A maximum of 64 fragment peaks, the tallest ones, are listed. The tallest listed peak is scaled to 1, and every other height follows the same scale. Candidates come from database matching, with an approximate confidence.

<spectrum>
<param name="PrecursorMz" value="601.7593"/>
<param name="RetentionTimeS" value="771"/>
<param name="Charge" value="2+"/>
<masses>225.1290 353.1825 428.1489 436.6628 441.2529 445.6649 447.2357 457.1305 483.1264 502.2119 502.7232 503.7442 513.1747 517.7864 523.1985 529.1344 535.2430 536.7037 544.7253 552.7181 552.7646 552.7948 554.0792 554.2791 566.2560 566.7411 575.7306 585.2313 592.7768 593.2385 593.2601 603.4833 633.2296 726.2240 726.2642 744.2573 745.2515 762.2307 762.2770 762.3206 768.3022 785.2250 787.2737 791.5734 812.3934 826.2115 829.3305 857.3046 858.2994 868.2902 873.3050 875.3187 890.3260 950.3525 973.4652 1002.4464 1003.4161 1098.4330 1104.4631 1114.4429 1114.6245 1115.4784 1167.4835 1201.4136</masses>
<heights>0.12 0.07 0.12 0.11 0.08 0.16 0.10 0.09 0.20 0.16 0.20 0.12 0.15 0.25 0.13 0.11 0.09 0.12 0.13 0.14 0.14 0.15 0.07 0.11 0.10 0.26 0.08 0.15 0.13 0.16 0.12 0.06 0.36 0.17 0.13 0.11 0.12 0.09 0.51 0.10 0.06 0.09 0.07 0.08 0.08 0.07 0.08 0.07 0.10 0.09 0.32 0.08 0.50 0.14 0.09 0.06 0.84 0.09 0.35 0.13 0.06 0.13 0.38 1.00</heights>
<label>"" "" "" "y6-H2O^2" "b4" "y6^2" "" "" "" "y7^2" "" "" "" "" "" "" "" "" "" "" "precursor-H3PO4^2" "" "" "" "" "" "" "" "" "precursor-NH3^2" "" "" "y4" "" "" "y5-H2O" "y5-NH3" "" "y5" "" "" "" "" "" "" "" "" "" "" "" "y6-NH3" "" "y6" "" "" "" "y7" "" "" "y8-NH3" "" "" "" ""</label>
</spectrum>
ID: AQLQEY[Phospho]QDK
Posterior probability: 99%
Alternatives: nothing close
Modified residues: phosphorylation on Y6 | Molecular formula: C48H76N13O21P | Mass error: +2.0 ppm | Intensity explained: 35% | Bonds covered: 4 of 8 | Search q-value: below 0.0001 | From protein: Golgin subfamily B member 1 (GOLGB1, Q14789) | Organism: Homo sapiens | Order not shown by the fragments: A1-Q2, Y6-K9

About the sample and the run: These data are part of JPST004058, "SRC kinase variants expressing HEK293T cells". The sample analysed here came from Homo sapiens. Sample details: strain: HEK293T; material: cell lysate; extract: TiO2 phosphopeptide enrichment. The digestion used trypsin.